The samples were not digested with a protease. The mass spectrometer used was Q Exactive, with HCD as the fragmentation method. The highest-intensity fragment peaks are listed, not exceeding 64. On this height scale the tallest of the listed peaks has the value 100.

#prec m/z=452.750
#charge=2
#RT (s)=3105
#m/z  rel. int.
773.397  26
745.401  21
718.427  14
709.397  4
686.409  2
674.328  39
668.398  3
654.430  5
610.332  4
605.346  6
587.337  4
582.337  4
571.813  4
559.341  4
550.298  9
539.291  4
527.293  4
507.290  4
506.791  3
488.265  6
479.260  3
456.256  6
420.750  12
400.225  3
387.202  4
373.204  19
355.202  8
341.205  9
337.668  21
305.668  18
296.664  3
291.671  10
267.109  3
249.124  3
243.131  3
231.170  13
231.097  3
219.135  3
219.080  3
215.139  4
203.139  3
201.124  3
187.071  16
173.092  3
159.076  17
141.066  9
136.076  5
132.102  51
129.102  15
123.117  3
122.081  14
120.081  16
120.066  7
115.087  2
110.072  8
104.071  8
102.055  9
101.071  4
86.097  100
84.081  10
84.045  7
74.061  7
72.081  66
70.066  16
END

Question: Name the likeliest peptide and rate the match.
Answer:
* GELRAM(ox)VL	high, 99%

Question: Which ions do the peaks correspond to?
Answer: imm(L/I) (86.097); imm(V) (72.081); y1 (132.102); b6 (674.328); b7 (773.397); a7 (745.401); b6(2+) (337.668); a2 (159.076); b2 (187.071); y6 (718.427); y2 (231.170); prec-64(2+) (420.750); imm(E) (102.055); imm(E-18) (84.045); b4 (456.256); internal LRAM(ox) (488.265); y5 (605.346); y6-64 (654.430); b6-64 (610.332); b5 (527.293); b7-64 (709.397); b7(2+) (387.202); internal AM(ox) (219.080)

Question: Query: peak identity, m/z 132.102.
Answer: Ion y1 is the peak at m/z 132.102: the last residue (L), charge 1+.

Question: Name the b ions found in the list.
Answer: b2, b4, b5, b6 and b7.

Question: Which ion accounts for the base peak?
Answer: m/z 86.097 corresponds to imm(L/I), i.e. the immonium ion of leucine or isoleucine.